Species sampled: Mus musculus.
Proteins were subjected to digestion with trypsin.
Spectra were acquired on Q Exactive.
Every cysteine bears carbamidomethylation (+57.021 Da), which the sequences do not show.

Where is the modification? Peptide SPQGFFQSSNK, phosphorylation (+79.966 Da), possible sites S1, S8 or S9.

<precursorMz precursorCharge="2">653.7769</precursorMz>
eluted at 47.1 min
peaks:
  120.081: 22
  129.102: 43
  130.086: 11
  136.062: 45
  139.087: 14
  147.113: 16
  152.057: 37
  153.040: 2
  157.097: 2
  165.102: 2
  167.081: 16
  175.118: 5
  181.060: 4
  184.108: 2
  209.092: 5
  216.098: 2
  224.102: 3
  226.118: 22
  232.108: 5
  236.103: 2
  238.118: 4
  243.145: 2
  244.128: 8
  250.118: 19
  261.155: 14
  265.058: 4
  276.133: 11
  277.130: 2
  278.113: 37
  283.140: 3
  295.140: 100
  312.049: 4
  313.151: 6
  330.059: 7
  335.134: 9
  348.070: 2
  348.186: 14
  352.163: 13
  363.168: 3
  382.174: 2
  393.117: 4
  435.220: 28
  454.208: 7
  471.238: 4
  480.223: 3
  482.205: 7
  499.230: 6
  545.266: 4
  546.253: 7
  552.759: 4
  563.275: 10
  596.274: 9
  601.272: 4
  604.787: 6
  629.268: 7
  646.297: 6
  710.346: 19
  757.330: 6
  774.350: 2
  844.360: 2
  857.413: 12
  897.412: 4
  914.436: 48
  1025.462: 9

Compatible with y4 at 435.220, y6 at 710.346 and y8 at 914.436: S1. Not compatible: S8. Fits S1, not S9: y4 at 435.220, y6 at 710.346 and y8 at 914.436. Site: S1. Peptide: S[Phospho]PQGFFQSSNK.

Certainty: 99%
Fragment annotation: imm F 120.081; y1-H2O 129.102; y1-NH3 130.086; y1 147.113; b2-H3PO4 167.081; int. QS 216.098; int. PQ 226.118; y2-H2O 243.145; y2-NH3 244.128; y2 261.155; b2 265.058; int. FQ 276.133; int. PQG 283.140; b3-H3PO4 295.140; y3 348.186; b4-H3PO4 352.163; int. FQS 363.168; b3 393.117; y4 435.220; int. QGFF 480.223; b5-H3PO4 499.230; y5-H2O 545.266; y5-NH3 546.253; y5 563.275; precursor-H3PO4^2 604.787; b6-H3PO4 646.297; y6 710.346; b7-H3PO4 774.350; y7 857.413; y8-NH3 897.412; y8 914.436; y9-NH3 1025.462